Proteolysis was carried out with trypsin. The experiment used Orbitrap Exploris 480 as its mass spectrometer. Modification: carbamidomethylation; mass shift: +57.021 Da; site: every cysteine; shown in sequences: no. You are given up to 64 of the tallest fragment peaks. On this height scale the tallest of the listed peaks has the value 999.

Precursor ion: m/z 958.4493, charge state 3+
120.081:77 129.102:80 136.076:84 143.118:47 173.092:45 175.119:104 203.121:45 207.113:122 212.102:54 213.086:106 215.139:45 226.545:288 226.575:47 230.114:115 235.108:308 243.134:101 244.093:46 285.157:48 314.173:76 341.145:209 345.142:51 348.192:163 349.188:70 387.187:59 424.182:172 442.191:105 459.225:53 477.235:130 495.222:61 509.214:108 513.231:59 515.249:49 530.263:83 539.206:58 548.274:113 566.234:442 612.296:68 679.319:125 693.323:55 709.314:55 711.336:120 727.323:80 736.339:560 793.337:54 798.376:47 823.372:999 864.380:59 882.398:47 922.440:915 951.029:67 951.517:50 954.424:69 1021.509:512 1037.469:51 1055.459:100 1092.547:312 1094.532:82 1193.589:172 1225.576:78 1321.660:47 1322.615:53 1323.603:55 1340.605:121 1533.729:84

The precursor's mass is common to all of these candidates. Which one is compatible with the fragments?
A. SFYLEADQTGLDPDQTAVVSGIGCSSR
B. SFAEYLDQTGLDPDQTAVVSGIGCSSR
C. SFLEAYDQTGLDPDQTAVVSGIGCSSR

(C)
Ion matches (b and y): 19 for A, 19 for B and 22 for C.

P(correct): 99%
Labelled peaks: 175.12 is y1, 349.19 is y3, 509.21 is y4, 566.23 is y5, 679.32 is y6, 736.34 is y7, 823.37 is y8, 922.44 is y9, 1021.51 is y10, 1092.55 is y11, 1193.59 is y12, 1321.66 is y13, 1533.73 is y15, 235.11 is b2, 348.19 is b3, 477.24 is b4, 548.27 is b5, 711.34 is b6, 954.42 is b8, 1055.46 is b9, 1225.58 is b11, 1340.61 is b12, 459.23 is b4-H2O, 530.26 is b5-H2O, 693.32 is b6-H2O, 1037.47 is b9-H2O, 207.11 is a2, 173.09 is internal TA, 212.10 is internal QT-H2O, 213.09 is internal DP, 215.14 is internal LE-CO, 230.11 is internal QT, 243.13 is internal LE, 244.09 is internal DQ, 314.17 is internal LEA, 341.15 is internal PDQ, 345.14 is internal DQT, 387.19 is internal TGLD, 442.19 is internal PDQT, 513.23 is internal PDQTA, 612.30 is internal PDQTAV, 120.08 is F immonium, 136.08 is Y immonium